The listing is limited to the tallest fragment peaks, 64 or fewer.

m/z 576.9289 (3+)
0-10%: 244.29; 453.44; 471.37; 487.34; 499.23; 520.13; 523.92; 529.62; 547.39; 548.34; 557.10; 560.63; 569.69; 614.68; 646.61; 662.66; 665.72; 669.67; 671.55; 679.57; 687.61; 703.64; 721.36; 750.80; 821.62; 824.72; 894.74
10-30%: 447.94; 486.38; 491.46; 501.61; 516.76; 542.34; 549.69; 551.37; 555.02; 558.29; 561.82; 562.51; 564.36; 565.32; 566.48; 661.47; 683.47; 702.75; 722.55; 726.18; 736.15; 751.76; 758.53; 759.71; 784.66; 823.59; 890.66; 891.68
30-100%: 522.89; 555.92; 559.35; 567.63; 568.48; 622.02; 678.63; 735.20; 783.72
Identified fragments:
  453.44 y7^2
  622.02 y10^2 +AEH
  678.63 y11^2 +L
  735.20 y12^2 +L
  783.72 y13^2 +P
  522.89 y13^3
  558.29 b5
  486.38 b8^2 +EHM(ox)
  529.62 b9^2 +S
What it could be:
1) YPLLAEHM(ox)SDYM(ox)AR: 0.99
Precursor error: +0.1 ppm
Backbone bonds with an ion: 8 of 13
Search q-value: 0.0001
Observed mass: 1727.765 Da
Order not shown by the fragments: E6-H7, D10-R14

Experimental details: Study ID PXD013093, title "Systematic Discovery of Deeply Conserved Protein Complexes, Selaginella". Taxon: Selaginella moellendorffii. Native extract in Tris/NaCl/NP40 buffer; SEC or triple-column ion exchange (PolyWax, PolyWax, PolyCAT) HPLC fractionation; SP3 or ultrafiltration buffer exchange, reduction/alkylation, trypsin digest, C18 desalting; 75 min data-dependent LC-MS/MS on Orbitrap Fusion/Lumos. Experimental condition: run type: fraction series; material: green tissue; extract: native protein extract, size exclusion chromatography; fraction: SEC fraction 20. Digestion: trypsin. Instrument of acquisition: Orbitrap Fusion Lumos. Fragment masses are of low resolution, good to about 0.5 m/z.